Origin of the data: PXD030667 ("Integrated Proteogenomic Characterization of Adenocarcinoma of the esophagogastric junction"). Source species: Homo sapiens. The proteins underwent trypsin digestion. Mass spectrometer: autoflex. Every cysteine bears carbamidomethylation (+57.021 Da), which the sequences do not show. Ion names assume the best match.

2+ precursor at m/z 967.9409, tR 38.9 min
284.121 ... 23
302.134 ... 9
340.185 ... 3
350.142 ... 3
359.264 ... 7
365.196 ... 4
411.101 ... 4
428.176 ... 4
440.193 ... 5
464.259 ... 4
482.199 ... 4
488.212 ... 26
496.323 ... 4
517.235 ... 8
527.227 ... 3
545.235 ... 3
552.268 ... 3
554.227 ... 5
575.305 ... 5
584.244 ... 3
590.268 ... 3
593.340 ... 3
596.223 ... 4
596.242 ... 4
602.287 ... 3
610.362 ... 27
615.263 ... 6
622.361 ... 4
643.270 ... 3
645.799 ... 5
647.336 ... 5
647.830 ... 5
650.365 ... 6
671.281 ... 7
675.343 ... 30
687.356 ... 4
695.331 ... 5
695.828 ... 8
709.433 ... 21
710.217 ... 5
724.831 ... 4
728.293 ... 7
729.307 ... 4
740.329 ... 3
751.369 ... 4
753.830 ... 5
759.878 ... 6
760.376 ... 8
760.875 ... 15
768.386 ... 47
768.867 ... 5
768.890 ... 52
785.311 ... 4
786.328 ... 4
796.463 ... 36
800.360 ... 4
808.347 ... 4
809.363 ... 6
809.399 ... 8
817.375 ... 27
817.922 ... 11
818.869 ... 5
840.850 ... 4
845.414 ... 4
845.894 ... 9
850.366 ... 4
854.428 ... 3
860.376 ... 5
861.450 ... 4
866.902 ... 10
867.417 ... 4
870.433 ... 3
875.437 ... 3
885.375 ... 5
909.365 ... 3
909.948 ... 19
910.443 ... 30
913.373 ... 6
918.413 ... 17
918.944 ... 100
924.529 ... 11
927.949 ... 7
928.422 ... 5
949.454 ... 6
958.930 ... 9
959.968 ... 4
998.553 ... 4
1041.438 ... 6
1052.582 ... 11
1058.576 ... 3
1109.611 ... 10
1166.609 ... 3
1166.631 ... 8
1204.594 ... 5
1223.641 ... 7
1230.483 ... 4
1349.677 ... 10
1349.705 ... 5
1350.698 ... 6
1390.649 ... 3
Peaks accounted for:
359.26	y3
496.32	y4
610.36	y5
709.43	y6
796.46	y7
924.53	y8
1052.58	y9
1109.61	y10
1166.63	y11
1223.64	y12
1390.65	y13
695.83	y13^2
817.38	y15^2
866.90	y16^2
910.44	y17^2
302.13	b3
488.21	b4
545.24	b5
593.34	y5-NH3
575.31	y11-NH3^2
1349.71	y14-H3PO4
675.34	y14-H3PO4^2
768.39	y15-H3PO4^2
817.92	y16-H3PO4^2
861.45	y17-H3PO4^2
284.12	b3-H2O
527.23	b5-H2O
671.28	b7-H3PO4
728.29	b8-H3PO4
785.31	b9-H3PO4
913.37	b10-H3PO4
1041.44	b11-H3PO4
845.89	b17-H3PO4^2
918.94	p-H3PO4^2
958.93	p-H2O^2
464.26	internal VNHL
768.89	y15-H3PO4^2 iso1
1350.70	y14-H3PO4 iso1
Putative IDs:
#1 DSVWGS[+79.9663]GGGQQSVNHLVK (prob. 0.99)
Precursor mass error: -0.6 ppm
Matched intensity: 65%
Cleavages seen: 15 of 17
Protein match: Programmed cell death protein 4 (PDCD4, Q53EL6)
Taxon: Homo sapiens
Measured neutral mass: 1933.867 Da
Stretches of unproven order: L16-K18